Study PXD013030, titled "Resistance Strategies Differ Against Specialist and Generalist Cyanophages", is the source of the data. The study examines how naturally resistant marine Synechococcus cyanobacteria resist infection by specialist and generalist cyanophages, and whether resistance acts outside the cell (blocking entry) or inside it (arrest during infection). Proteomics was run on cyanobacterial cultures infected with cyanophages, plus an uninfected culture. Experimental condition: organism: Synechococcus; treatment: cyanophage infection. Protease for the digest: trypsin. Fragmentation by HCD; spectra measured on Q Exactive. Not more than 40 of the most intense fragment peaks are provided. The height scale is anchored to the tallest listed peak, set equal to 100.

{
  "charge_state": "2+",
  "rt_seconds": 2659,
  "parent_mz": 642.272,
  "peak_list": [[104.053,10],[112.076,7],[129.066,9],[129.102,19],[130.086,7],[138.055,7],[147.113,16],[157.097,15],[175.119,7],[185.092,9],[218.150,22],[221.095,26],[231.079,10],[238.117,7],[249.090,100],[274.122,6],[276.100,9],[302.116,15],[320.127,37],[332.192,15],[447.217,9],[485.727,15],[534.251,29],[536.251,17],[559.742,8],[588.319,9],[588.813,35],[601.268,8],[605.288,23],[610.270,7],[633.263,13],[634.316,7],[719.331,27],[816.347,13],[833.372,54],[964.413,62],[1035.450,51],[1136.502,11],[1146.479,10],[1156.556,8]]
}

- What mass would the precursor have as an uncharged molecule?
  Using (m/z − 1.00728) × 2, the mass is 1282.529 Da.

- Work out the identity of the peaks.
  {"104.053": "imm(M)", "129.102": "y1-H2O", "130.086": "y1-NH3", "147.113": "y1", "185.092": "b2-CH4SO", "218.150": "y2", "221.095": "a2", "231.079": "b2-H2O", "249.090": "b2", "302.116": "b3-H2O", "320.127": "b3", "332.192": "y3", "447.217": "y4", "534.251": "y5", "559.742": "y11-H2O(2+)", "605.288": "y6", "610.270": "p-CH4SO(2+)", "633.263": "p-H2O(2+)", "719.331": "y7", "816.347": "y8-NH3", "833.372": "y8", "964.413": "y9", "1035.450": "y10", "1136.502": "y11"}

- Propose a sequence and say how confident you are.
  M(ox)TAMNNASDNAK
ID confidence: 99%
Also possible: none

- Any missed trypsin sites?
  None were missed.

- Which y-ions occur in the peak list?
  y1, y2, y3, y4, y5, y6, y7, y8, y9, y10 and y11.

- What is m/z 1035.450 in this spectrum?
  For m/z 1035.450, the assignment is y10: the last 10 residues (AMNNASDNAK), charge 1+.